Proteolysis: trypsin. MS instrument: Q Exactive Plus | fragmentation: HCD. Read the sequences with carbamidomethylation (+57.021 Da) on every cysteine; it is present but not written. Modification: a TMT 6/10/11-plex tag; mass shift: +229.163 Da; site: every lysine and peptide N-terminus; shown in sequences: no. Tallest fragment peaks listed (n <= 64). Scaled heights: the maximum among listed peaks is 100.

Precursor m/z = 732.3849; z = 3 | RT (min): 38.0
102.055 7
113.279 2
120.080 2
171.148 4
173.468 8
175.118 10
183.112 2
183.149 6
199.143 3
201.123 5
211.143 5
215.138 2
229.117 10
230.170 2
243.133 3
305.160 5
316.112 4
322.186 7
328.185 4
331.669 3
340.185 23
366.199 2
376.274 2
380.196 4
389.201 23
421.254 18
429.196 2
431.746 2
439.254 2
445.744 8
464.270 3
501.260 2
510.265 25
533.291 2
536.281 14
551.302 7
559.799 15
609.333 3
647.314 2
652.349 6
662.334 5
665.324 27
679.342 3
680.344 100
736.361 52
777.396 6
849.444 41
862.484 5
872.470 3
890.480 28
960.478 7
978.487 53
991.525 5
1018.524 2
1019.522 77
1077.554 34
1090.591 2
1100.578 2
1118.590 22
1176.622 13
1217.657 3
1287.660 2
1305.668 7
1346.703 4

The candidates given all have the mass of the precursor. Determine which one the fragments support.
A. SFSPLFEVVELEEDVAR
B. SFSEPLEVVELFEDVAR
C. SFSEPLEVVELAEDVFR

Candidate C. Count the b and y ions that match: 5 for A, 16 for B and 20 for C.

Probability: 99%
Fragment matches: 102.055: immonium E | 120.080: immonium F | 171.148: int. VV-CO | 175.118: y1 | 183.149: int. PL-CO | 199.143: int. VV | 201.123: int. EV-CO | 211.143: int. PL | 215.138: int. LE-CO | 229.117: int. EV | 230.170: intact tag | 243.133: int. LE | 305.160: y2-NH3 | 316.112: int. AED | 322.186: y2 | 328.185: int. EVV | 340.185: int. EPL | 421.254: y3 | 429.196: int. LAED | 439.254: int. PLEV | 464.270: b2 | 533.291: b3-H2O | 536.281: y4 | 551.302: b3 | 647.314: y5-H2O | 652.349: a4 | 662.334: b4-H2O | 665.324: y5 | 680.344: b4 | 736.361: y6 | 777.396: b5 | 849.444: y7 | 862.484: a6 | 872.470: b6-H2O | 890.480: b6 | 960.478: y8-H2O | 978.487: y8 | 991.525: a7 | 1019.522: b7 | 1077.554: y9 | 1090.591: a8 | 1100.578: b8-H2O | 1118.590: b8 | 1176.622: y10 | 1217.657: b9 | 1287.660: y11-H2O | 1305.668: y11 | 1346.703: b10